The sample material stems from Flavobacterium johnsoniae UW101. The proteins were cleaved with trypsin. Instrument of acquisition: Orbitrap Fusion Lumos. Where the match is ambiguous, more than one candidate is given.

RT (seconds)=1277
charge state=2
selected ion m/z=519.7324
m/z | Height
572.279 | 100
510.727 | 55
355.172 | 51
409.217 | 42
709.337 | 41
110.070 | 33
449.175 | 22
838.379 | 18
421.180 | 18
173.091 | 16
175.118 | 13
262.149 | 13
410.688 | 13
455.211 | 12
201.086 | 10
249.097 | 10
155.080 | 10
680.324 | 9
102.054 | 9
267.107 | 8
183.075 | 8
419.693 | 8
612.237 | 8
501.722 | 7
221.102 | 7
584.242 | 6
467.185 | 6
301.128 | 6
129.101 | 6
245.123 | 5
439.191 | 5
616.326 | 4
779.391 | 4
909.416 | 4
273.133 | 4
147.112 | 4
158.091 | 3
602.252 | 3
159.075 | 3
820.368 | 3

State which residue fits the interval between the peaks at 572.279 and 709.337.
Gap: 137.058 | Match: histidine (H) | Residue mass: 137.059

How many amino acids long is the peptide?
Length: 8 residues.

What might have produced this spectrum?
EAEHYFSR, 99%

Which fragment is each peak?
102.05 = a1 | 110.07 = Imm-H | 158.09 = y1-17 | 173.09 = a2 | 175.12 = y1 | 183.08 = b2-18 | 201.09 = b2 | 245.12 = y2-17 | 249.10 = int. EH-18 | 262.15 = y2 | 267.11 = int. EH | 273.13 = int. HY-28 | 301.13 = int. HY | 355.17 = y5^2 | 409.22 = y3 | 410.69 = y6-18^2 | 419.69 = y6^2 | 439.19 = a4 | 449.18 = b4-18 | 455.21 = y7^2 | 467.19 = b4 | 510.73 = precursor-18^2 | 572.28 = y4 | 612.24 = b5-18 | 709.34 = y5 | 820.37 = y6-18 | 838.38 = y6 | 909.42 = y7

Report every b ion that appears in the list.
b2 and b4.